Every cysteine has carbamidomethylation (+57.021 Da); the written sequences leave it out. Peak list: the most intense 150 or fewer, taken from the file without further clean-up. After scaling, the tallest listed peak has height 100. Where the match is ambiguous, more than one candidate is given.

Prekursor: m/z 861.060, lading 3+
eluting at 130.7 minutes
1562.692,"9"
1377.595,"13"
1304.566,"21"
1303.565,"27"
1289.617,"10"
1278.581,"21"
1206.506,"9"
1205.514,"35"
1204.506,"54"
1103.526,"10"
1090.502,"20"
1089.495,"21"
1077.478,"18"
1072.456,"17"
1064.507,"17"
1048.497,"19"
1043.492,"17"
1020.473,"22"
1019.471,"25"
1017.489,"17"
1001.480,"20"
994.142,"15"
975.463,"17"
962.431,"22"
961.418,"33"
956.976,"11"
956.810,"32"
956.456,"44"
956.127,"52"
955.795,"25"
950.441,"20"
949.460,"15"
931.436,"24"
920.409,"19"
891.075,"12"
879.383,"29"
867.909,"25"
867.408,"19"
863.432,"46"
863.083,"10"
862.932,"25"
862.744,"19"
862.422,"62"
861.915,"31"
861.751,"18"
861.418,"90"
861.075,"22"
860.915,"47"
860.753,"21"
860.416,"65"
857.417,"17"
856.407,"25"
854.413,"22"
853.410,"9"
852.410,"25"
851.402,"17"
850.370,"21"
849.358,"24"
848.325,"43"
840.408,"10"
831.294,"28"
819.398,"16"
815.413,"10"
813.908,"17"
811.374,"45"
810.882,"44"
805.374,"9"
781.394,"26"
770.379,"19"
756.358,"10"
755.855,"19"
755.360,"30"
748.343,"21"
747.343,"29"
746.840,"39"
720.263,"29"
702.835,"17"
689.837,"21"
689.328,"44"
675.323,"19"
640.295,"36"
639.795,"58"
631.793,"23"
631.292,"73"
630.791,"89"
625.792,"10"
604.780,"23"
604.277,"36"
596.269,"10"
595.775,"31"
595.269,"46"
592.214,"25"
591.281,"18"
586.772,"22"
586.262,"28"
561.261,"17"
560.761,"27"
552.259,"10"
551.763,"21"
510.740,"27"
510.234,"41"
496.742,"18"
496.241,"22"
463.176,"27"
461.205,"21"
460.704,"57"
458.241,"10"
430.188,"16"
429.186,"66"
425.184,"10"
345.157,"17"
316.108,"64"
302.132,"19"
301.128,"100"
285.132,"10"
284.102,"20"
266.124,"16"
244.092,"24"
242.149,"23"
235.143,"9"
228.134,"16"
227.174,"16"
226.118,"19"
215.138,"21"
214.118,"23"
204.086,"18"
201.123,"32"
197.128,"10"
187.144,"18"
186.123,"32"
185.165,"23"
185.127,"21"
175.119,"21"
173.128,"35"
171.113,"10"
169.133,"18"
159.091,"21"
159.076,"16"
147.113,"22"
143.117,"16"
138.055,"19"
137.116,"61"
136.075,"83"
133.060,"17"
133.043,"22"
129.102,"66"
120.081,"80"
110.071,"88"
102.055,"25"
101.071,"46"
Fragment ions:
ion	m/z
y(2)	316.108
y(3)	463.176
y(4)	592.214
y(5)	720.263
y(6)	848.325
y(7)	961.418
y(8)	1089.495
y(9)	1204.506
y(10)	1303.565
y(13)	1562.692
b(2)	301.128
b(3)	429.186
b(7)	849.358
b(7)²⁺	425.184
b(8)	920.409
b(8)²⁺	460.704
b(9)	1019.471
b(9)²⁺	510.234
b(10)²⁺	560.761
b(11)²⁺	604.277
b(12)	1278.581
b(12)²⁺	639.795
b(13)²⁺	689.328
b(14)²⁺	746.840
b(15)²⁺	810.882
b(16)²⁺	867.408
b(17)²⁺	931.436
y(6)-NH3	831.294
y(8)-NH3	1072.456
b(10)-H2O²⁺	551.763
b(11)-H2O²⁺	595.269
b(12)-H2O²⁺	630.791
int AV-CO	143.117
int SA	159.076
int AV	171.113
int VT-CO	173.128
int VT	201.123
int QP	226.118
int QL	242.149
int DQ	244.092
int HQ	266.124
int FH	285.132
imm(Q)	101.071
imm(E)	102.055
imm(H)	110.071
imm(F)	120.081
imm(C(cam))	133.043
imm(Y)	136.075
b(2) 13C	302.132
b(3) 13C	430.188
b(8)²⁺ 13C	461.205
b(9)²⁺ 13C	510.740
b(10)²⁺ 13C	561.261
b(11)-H2O²⁺ 13C	595.775
b(11)²⁺ 13C	604.780
b(12)-H2O²⁺ 13C	631.292
b(12)-H2O²⁺ 13C2	631.793
b(12)²⁺ 13C	640.295
b(14)²⁺ 13C	747.343
b(16)²⁺ 13C	867.909
b(9) 13C	1020.473
y(8) 13C	1090.502
y(9) 13C	1205.514
y(10) 13C	1304.566
Peptide matches: {"YHQPGHEAVTSAVDQLQQEFHC": "99%"}
Mods: only the fixed ones
Elemental formula: C111H161N33O37S
Monoisotopic mass: 2580.1452 Da
Intensity explained: 53%
Bond coverage: 16 of 21
Species: Homo sapiens
Precursor neutral mass: 2580.158 Da

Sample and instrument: The sample was taken from Homo sapiens. The technique used to fragment the peptides was HCD.